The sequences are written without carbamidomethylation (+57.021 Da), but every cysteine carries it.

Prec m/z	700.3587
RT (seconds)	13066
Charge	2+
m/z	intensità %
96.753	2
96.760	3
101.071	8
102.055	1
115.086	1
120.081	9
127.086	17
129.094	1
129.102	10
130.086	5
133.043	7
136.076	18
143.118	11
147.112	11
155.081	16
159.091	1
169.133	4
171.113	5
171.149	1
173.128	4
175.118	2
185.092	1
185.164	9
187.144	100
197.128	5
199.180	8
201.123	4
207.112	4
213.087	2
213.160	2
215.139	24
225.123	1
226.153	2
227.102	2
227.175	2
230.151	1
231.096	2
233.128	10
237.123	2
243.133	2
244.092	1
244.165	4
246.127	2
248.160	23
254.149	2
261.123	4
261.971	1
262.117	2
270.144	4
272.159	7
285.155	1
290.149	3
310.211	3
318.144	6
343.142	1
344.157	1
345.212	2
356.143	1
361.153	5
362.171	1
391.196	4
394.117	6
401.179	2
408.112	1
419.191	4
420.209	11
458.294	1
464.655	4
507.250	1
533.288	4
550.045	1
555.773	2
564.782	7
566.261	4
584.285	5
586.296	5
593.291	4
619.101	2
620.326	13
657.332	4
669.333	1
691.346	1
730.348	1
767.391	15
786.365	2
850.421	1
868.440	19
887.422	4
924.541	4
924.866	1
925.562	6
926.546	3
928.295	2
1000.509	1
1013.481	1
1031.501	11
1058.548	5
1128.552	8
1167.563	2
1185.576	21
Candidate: TLGPYTFSIGDTK
Estimated confidence: 0.99
Also possible: none
Formula: C64H98N14O21; Error: -0.2 ppm; Matched intensity: 73%; Cleavages seen: 10 of 12; Protein match: E1 ubiquitin-activating enzyme (TRIADDRAFT_25768, B3RWM5)
Assigned peaks:
147.112 → y1
248.160 → y2
420.209 → y4
533.288 → y5
620.326 → y6
767.391 → y7
868.440 → y8
1031.501 → y9
1128.552 → y10
564.782 → y10^2
1185.576 → y11
593.291 → y11^2
215.139 → b2
272.159 → b3
129.102 → y1-18
130.086 → y1-17
230.151 → y2-18
850.421 → y8-18
507.250 → y9-18^2
555.773 → y10-18^2
1167.563 → y11-18
584.285 → y11-18^2
197.128 → b2-18
254.149 → b3-18
187.144 → a2
244.165 → a3
691.346 → p-18^2
127.086 → internal-GP-28
143.118 → internal-LG-28
155.081 → internal-GP
171.113 → internal-LG
173.128 → internal-SI-28
201.123 → internal-SI
233.128 → internal-PY-28
261.123 → internal-PY
318.144 → internal-GPY
344.157 → internal-PYT-18
362.171 → internal-PYT
419.191 → internal-GPYT
120.081 → immonium F
136.076 → immonium Y

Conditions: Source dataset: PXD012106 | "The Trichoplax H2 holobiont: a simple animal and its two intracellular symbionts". Species of origin: Trichoplax sp. H2. Sample details: material: whole animals. Protease for the digest: trypsin. Instrument used: Q Exactive. Fragmentation used: HCD.